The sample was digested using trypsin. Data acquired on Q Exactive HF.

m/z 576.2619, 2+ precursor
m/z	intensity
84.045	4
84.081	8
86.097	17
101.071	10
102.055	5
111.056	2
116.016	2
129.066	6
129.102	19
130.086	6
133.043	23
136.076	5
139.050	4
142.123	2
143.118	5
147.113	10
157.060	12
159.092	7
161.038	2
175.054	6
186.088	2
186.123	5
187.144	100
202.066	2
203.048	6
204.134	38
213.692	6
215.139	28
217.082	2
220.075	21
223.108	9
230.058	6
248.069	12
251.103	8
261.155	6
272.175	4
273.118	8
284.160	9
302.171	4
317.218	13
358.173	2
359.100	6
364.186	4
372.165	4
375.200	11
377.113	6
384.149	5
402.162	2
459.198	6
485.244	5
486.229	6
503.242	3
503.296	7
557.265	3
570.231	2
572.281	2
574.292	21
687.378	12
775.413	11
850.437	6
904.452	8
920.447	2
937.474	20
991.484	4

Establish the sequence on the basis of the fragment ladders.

The precursor has m/z 576.2619 and charge 2+, which gives a neutral mass of 1150.509 Da.

From a start of water plus a proton (19.018), the y ions read from the C-terminal end:
y1 147.113: +128.095 = K
y2 204.134: +57.021 = G
y3 317.218: +113.084 = L/I
y4 503.296: +186.078 = W
y 775.413: +272.117 = unidentified residues
y 904.452: +129.039 = E
y 991.484: +87.032 = S
The last y ion falls 160.03 short of MH+, which corresponds to C(+57.02)

b series (read from the N-terminus; start 1.007, a proton):
b2 248.069: +247.062 = a gap (could be C(+57.02) + S, in either order)
b3 377.113: +129.044 = E

Putting the steps together: C(cam)SE{272.117}WLGK. This is not a full sequence. Mass does not tell L from I, so L stands for either.

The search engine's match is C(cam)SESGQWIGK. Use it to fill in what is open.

272.117 = SGQ (calculated 272.112)
The whole peptide comes to 1150.508 Da, against 1150.509 measured.

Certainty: confident, 99%
Peak identities: 84.045 = imm(E-18), 84.081 = imm(K-17), 86.097 = imm(L/I), 101.071 = imm(Q), 102.055 = imm(E), 129.102 = y1-18, 130.086 = y1-17, 133.043 = a1, 147.113 = y1, 159.092 = imm(W), 186.123 = y2-18, 204.134 = y2, 220.075 = a2, 230.058 = b2-18, 248.069 = b2, 273.118 = int(SGQ), 317.218 = y3, 359.100 = b3-18, 372.165 = int(GQW), 377.113 = b3, 402.162 = int(ESGQ), 459.198 = int(SGQW), 503.296 = y4, 775.413 = y7, 904.452 = y8, 991.484 = y9
Apparently also in the isolation window: TLSYIAQNNK, 2+, precursor 576.31. Ions: 215.139 = b2, 261.155 = y2, 302.171 = b3, 375.200 = y3, 574.292 = y5, 687.378 = y6, 850.437 = y7, 937.474 = y8